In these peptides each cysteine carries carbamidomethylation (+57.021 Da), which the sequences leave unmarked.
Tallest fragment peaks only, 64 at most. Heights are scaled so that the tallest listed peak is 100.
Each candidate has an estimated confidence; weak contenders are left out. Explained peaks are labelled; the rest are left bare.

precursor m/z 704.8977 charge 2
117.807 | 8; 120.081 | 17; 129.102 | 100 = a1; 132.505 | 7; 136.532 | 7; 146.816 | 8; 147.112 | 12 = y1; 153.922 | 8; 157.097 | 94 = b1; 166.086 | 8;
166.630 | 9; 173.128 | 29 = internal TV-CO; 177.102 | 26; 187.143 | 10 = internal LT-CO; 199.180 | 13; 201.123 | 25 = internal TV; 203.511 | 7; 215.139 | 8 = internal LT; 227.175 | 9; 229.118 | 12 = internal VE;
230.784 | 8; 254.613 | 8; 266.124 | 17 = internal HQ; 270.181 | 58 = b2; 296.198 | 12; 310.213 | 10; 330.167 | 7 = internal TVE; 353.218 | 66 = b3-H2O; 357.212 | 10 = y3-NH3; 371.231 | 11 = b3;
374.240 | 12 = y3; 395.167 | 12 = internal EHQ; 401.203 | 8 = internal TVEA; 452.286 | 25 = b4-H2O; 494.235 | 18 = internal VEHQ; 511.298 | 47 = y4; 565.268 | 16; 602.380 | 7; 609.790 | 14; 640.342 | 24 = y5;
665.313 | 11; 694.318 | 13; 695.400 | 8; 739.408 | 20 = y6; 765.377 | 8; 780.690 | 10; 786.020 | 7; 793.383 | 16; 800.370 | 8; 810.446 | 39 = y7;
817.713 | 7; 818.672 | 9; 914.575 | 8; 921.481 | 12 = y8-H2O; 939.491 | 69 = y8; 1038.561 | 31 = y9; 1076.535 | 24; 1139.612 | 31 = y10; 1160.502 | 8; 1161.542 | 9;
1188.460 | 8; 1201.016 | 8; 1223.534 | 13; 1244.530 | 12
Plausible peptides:
#1 [Carbamyl]-ILTVEAVEHQVK | 99%
Formula: C62H105N17O20
Monoisotopic mass: 1407.7722 Da
Share of listed intensity explained: 68%
Order not shown by the fragments: Q10-V11

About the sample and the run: The sample derives from Homo sapiens. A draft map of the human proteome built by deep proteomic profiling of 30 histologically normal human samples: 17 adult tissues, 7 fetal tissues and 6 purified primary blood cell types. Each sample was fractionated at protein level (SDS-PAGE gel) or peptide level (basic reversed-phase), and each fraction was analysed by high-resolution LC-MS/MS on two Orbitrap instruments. Recorded for this sample: clinical group: histologically normal; time: adult; material: heart; extract: basic reversed-phase peptide fractionation; method: basic reversed-phase fractionation, LTQ Orbitrap Velos; fraction: 07. Fragmentation = HCD.